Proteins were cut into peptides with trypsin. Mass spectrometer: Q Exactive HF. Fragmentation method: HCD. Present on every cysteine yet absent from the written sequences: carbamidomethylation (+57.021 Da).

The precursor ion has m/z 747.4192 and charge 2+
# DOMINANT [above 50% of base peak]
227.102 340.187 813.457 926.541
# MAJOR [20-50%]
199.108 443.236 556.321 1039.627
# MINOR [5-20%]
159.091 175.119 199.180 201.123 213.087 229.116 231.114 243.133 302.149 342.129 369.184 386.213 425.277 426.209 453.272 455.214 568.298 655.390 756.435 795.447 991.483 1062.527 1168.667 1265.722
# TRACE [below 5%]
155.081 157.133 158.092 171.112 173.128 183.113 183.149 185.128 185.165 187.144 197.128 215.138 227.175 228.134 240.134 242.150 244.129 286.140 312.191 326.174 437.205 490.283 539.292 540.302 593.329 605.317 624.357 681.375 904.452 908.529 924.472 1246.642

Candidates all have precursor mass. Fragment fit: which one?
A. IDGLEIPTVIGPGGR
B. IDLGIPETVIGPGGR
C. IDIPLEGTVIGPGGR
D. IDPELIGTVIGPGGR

Option D: IDPELIGTVIGPGGR. Ion matches (b and y): 9 for A, 8 for B, 10 for C and 16 for D.

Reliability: secure
Peak assignments: 175.119 y1, 386.213 y4, 443.236 y5, 556.321 y6, 655.390 y7, 756.435 y8, 813.457 y9, 926.541 y10, 1039.627 y11, 1168.667 y12, 1265.722 y13, 229.116 b2, 326.174 b3, 455.214 b4, 568.298 b5, 681.375 b6, 158.092 y1-NH3, 369.184 y4-NH3, 426.209 y5-NH3, 539.292 y6-NH3, 795.447 y9-H2O, 908.529 y10-H2O, 624.357 y13-H2O(2+), 437.205 b4-H2O, 201.123 a2, 540.302 a5, 155.081 internal-GP, 171.112 internal-IG, 199.108 internal-PE-CO, 199.180 internal-LI-CO, 213.087 internal-DP, 215.138 internal-EL-CO, 227.102 internal-PE, 227.175 internal-LI, 243.133 internal-EL, 340.187 internal-PEL, 342.129 internal-DPE, 453.272 internal-PELI